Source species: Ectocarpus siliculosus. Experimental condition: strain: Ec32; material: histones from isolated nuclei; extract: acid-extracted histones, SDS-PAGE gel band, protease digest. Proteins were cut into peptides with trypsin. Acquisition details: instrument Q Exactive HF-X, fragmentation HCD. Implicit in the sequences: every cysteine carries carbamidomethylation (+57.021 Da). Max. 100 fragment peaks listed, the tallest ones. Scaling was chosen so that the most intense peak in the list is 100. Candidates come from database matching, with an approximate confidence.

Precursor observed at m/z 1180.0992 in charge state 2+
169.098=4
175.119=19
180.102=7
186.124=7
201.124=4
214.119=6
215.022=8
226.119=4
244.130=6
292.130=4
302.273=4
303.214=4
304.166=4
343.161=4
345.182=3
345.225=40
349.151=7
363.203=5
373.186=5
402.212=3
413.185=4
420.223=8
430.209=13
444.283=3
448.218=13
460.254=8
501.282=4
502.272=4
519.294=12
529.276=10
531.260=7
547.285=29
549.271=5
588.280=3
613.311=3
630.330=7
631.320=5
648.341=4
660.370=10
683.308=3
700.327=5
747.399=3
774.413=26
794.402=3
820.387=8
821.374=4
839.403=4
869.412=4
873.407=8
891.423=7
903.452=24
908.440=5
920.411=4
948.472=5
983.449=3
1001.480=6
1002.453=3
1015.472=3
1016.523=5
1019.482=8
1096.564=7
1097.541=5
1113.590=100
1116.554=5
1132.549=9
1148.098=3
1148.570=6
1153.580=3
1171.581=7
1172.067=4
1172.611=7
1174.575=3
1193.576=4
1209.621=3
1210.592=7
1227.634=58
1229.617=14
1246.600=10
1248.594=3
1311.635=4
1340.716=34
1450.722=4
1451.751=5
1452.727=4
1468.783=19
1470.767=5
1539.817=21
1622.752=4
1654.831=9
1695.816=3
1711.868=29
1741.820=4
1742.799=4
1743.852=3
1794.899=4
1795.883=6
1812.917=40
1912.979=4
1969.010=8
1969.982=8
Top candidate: VGSFGVTGDAQLNPIENLSDGLR (0.99)
Molecular formula: C101H163N29O36; Matched intensity: 72%; Bond coverage: 18 of 22; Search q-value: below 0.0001; From protein: Flagellar associated protein (Esi_0224_0021, D8LIR7); Location: 368-390; Residues the ladder does not order: V1-S3, P14-I15, G21-L22
Labelled peaks:
m/z 175.12: y1
m/z 201.12: int. VT
m/z 226.12: b3-H2O
m/z 244.13: b3
m/z 292.13: int. GSF
m/z 304.17: int. FGV
m/z 345.23: y3
m/z 349.15: int. GSFG
m/z 373.19: b4-H2O
m/z 420.22: a5
m/z 430.21: b5-H2O
m/z 448.22: b5
m/z 460.25: y4
m/z 519.29: a6
m/z 529.28: b6-H2O
m/z 547.29: b6
m/z 630.33: b7-H2O
m/z 648.34: b7
m/z 660.37: y6
m/z 774.41: y7
m/z 820.39: b9
m/z 873.41: b10-H2O
m/z 891.42: b10
m/z 903.45: y8
m/z 1001.48: b11-H2O
m/z 1002.45: b11-NH3
m/z 1019.48: b11
m/z 1096.56: y10-NH3
m/z 1113.59: y10
m/z 1171.58: prec-NH3++
m/z 1209.62: y11-H2O
m/z 1210.59: y11-NH3
m/z 1227.63: y11
m/z 1246.60: b13
m/z 1340.72: y12
m/z 1451.75: y13-NH3
m/z 1468.78: y13
m/z 1539.82: y14
m/z 1654.83: y15
m/z 1711.87: y16
m/z 1794.90: b18-H2O
m/z 1795.88: b18-NH3
m/z 1812.92: b18
m/z 1969.01: y19